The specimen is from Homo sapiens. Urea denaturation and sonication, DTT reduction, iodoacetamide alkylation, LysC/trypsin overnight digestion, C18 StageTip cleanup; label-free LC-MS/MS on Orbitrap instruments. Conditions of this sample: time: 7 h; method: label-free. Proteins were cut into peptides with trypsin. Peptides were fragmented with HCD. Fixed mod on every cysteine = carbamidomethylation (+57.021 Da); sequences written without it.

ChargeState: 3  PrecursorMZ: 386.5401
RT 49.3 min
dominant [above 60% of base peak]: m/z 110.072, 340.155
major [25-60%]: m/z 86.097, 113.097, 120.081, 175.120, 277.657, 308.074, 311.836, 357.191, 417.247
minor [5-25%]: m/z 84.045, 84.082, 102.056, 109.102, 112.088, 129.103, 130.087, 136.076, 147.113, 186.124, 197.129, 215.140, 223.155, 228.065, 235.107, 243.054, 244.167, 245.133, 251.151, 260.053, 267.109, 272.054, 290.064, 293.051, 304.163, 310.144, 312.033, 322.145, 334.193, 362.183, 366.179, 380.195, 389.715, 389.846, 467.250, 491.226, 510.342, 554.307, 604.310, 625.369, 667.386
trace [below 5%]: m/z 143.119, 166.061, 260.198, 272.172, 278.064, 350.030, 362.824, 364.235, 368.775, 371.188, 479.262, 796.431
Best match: (-17.03)-QLHELHLER [99%]
Explained intensity: 47%
Cleavages seen: 7 of 8
Protein: Unconventional myosin-Ig (MYO1G, B0I1T2)
Protein positions: 215-223
Organism: Homo sapiens
Measured neutral mass: 1156.598 Da
Peak identities: 84.05 (a1) | 86.10 (L/I immonium) | 102.06 (E immonium) | 110.07 (H immonium) | 112.09 (R-NH3 immonium) | 175.12 (y1) | 197.13 (a2) | 223.16 (LH-CO internal) | 251.15 (LH internal) | 267.11 (HE internal) | 277.66 (y4²⁺) | 304.16 (y2) | 311.84 (y7³⁺) | 362.18 (b3) | 364.24 (LHL internal) | 371.19 (b6²⁺) | 380.20 (LHE internal) | 389.72 (y6-H2O²⁺) | 417.25 (y3) | 467.25 (y7²⁺) | 491.23 (b4) | 554.31 (y4) | 604.31 (b5) | 667.39 (y5) | 796.43 (y6)